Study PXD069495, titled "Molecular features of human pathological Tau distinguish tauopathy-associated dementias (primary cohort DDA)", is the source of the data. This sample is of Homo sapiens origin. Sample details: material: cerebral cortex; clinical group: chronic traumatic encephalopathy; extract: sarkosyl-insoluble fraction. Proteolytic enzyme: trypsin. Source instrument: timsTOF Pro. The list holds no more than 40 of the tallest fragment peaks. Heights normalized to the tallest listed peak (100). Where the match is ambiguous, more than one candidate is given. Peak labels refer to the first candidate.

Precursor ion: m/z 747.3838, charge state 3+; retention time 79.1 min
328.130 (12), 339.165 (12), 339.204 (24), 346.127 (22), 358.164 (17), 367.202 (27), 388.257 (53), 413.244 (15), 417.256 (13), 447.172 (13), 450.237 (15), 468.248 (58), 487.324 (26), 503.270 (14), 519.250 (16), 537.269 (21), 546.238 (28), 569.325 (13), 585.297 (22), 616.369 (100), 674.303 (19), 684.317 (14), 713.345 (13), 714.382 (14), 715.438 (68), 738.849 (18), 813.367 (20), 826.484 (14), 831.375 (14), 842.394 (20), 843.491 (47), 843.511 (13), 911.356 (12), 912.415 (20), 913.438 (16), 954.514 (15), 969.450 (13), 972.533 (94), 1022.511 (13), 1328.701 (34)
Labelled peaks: 388.257 (y3) | 487.324 (y4) | 616.369 (y5) | 715.438 (y6) | 843.491 (y7) | 972.533 (y8) | 1328.701 (y12) | 714.382 (y13 2+) | 367.202 (b4) | 468.248 (b5) | 684.317 (b7) | 813.367 (b8) | 912.415 (b9) | 969.450 (b10) | 413.244 (y7-H2O 2+) | 954.514 (y8-H2O) | 450.237 (b5-H2O) | 537.269 (b6-H2O) | 339.204 (a4) | 447.172 (int TSEE)
Peptide candidates:
* (pyro)-EAALTSEEVGADLEQVEVLQK | moderate, 65%
Neutral mass: 2239.130 Da